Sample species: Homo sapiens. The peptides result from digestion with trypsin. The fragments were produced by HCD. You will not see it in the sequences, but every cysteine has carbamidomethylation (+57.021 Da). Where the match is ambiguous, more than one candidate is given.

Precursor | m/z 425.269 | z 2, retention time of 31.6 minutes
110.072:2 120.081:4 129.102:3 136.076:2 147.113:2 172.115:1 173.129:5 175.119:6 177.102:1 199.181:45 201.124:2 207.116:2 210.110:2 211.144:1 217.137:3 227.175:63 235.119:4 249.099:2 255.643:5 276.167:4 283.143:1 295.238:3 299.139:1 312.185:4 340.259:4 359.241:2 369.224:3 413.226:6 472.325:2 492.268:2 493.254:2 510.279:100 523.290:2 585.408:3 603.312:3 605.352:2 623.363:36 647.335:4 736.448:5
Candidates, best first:
1. LLLPHTR, 70%
2. LLIPHTR, 30%
Measured neutral mass: 848.523 Da
Annotation, assuming the first: y1 (175.119), y2 (276.167), y3 (413.226), y4 (510.279), y4(2+) (255.643), y5 (623.363), y5(2+) (312.185), y6 (736.448), b2 (227.175), b3 (340.259), y4-H2O (492.268), y4-NH3 (493.254), y5-H2O (605.352), a2 (199.181), LP internal (211.144), PH internal (235.119), Imm-H (110.072)